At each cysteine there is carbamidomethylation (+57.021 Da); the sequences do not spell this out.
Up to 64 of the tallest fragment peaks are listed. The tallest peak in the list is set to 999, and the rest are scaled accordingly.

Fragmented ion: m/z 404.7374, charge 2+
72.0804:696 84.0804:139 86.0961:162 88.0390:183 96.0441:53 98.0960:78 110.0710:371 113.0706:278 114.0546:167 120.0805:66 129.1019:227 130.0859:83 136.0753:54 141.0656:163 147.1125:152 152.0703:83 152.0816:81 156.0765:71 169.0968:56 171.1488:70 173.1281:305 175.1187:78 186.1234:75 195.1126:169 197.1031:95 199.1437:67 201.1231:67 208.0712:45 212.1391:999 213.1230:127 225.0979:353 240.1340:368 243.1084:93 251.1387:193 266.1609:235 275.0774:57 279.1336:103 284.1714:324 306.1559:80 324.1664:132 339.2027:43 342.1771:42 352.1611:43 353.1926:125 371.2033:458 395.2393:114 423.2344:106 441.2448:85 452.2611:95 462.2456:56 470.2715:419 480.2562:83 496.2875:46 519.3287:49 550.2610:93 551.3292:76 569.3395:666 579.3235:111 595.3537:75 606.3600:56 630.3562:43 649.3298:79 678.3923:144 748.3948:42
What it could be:
  (+26.02)-NVVVSHK (fairly high)
Intensity explained: 66%
Cleavages seen: 6 of 6
Neutral mass: 807.460 Da
Peak assignments:
mz,ion
147.1125,y1
284.1714,y2
371.2033,y3
470.2715,y4
569.3395,y5
141.0656,b1
240.1340,b2
339.2027,b3
129.1019,y1-H2O
130.0859,y1-NH3
266.1609,y2-H2O
353.1926,y3-H2O
452.2611,y4-H2O
551.3292,y5-H2O
113.0706,a1
212.1391,a2
171.1488,internal-VV-CO
197.1031,internal-SH-CO
199.1437,internal-VV
225.0979,internal-SH
306.1559,internal-VSH-H2O
324.1664,internal-VSH
423.2344,internal-VVSH
72.0804,V immonium
84.0804,K-NH3 immonium
110.0710,H immonium

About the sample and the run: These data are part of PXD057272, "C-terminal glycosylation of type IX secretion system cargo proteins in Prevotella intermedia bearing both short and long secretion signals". In terms of species, the sample is from Prevotella intermedia ATCC 25611 = DSM 20706. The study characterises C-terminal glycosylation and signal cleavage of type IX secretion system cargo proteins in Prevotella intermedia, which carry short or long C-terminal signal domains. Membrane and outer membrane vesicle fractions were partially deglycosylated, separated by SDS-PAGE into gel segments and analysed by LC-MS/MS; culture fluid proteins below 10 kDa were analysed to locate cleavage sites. Experimental condition: strain: ATCC 25611; medium: brain-heart infusion and tryptic soy broth with hemin, vitamin K and cysteine; time: 24 h growth. The digest was prepared with trypsin. The spectra were recorded on Orbitrap Fusion Lumos.